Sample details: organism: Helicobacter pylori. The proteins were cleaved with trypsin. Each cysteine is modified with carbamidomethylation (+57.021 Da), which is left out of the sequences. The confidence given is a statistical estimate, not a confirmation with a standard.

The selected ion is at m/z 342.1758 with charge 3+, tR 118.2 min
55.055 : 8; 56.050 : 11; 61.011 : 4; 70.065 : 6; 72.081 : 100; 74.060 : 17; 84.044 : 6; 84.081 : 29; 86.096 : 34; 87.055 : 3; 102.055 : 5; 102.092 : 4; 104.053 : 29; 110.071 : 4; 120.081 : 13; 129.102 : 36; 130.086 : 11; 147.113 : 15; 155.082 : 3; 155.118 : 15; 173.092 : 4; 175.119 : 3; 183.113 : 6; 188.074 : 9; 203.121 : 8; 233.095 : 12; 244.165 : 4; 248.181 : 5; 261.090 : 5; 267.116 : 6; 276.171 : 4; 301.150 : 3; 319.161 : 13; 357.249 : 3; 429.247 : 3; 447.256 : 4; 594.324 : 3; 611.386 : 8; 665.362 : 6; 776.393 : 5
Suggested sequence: VMEAFKGDK (0.99)
Calculated mass: 1023.5059 Da; Explained intensity: 70%; Bonds covered: 5 of 8
Fragment annotation: 147.113 y1; 74.060 y1²⁺; 319.161 y3; 447.256 y4; 594.324 y5; 665.362 y6; 129.102 y1-H2O; 130.086 y1-NH3; 301.150 y3-H2O; 429.247 y4-H2O; 776.393 y7-H2O; 203.121 a2; 233.095 int ME-CO; 261.090 int ME; 276.171 int FK; 72.081 imm(V); 84.044 imm(E-H2O); 84.081 imm(K-NH3); 102.055 imm(E); 104.053 imm(M); 120.081 imm(F)